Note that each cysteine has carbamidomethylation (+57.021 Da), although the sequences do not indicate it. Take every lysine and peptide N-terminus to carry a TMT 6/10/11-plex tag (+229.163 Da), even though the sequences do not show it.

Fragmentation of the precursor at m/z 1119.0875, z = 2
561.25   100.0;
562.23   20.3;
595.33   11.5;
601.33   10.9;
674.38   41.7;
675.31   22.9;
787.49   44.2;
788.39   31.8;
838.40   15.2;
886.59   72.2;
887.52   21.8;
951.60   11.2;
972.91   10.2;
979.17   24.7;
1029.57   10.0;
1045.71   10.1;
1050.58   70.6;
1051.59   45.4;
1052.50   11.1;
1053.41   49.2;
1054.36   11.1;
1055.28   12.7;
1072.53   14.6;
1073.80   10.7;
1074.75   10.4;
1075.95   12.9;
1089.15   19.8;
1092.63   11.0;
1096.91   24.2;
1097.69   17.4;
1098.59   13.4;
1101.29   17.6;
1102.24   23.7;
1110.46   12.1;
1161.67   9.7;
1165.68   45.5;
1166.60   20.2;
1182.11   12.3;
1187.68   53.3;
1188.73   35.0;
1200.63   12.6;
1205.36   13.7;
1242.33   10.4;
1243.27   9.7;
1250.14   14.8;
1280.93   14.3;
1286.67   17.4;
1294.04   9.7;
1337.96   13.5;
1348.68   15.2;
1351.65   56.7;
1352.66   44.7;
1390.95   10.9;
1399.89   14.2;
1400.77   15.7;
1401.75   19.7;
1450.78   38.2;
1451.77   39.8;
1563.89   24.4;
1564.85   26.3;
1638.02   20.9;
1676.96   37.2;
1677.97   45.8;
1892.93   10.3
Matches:
1. DTDIIVWDVINESGLYR: high
Modifications: only the fixed ones | Formula: C98[13C]4H158N23[15N]O32 | Error: +1.2 ppm | Bond coverage: 10 of 16 | Organism: Homo sapiens | Observed mass: 2236.160 Da | Stretches of unproven order: T2-D3, N11-E12, S13-R17
Peak identities:
ion	m/z
b3	561.25
b6	886.59
y9	1050.58
y11	1351.65
b8	1187.68
y14+i	1677.97
y10	1165.68
y9+i	1051.59
y11+i	1352.66
b5	787.49
b4	674.38
y12+i	1451.77
y12	1450.78
y14	1676.96
b8+i	1188.73
y13+i	1564.85
y13	1563.89
b4+i	675.31
b6+i	887.52
b3+i	562.23
y10+i	1166.60
b9	1286.67
y7	838.40
b7	1072.53
b10	1399.89
precursor-H2O^2	1110.46
y5	595.33
y8	951.60
y16	1892.93

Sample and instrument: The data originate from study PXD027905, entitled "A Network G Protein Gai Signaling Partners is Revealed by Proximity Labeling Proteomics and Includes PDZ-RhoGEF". This sample is of Homo sapiens origin. Digestion of the proteins employed trypsin. Spectra were acquired by CID fragmentation; the instrument was Orbitrap Fusion. Fragment tolerance: 0.5 m/z.